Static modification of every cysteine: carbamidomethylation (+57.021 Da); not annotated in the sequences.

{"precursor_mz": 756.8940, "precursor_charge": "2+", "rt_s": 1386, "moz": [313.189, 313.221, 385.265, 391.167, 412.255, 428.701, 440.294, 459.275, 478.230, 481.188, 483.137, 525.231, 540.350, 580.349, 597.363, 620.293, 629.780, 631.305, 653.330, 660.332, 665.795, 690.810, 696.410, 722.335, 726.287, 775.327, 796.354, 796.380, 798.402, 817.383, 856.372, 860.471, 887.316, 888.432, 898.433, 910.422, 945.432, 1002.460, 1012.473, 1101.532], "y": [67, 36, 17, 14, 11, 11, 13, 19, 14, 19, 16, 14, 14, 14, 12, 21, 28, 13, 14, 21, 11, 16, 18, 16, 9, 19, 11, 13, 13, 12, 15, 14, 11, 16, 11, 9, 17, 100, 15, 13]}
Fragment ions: y5+ at 459.275 | y7+ +GD at 631.305 | y9+ +GE at 817.383 | y10+ +A at 888.432 | y11+ +G at 945.432 | y12+ +G at 1002.460 | y13+ +V at 1101.532 | b5+ at 412.255 | b9+ at 696.410 | internal AVAA at 313.189
Peptide call: VAVAAVGGAGEGDGLGGR (0.90)
Modified residues: none; Formula: C62H105N21O23; Monoisotopic mass: 1511.7692 Da; Precursor error: +2.8 ppm; Bond coverage: 7 of 17; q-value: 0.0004; Source protein: Translocase of chloroplast 159/132 membrane anchor domain-containing protein (CHLRE_17g707500v5, A0A2K3CPC6); Residues: 708-725; Species: Chlamydomonas reinhardtii; Residues the ladder does not order: V1-A5, G10-E11, G12-D13, G14-R18

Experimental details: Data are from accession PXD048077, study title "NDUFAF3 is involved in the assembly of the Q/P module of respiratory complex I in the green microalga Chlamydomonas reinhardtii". The sample was obtained from Chlamydomonas reinhardtii. Digested with trypsin. The measurements were made on Q Exactive.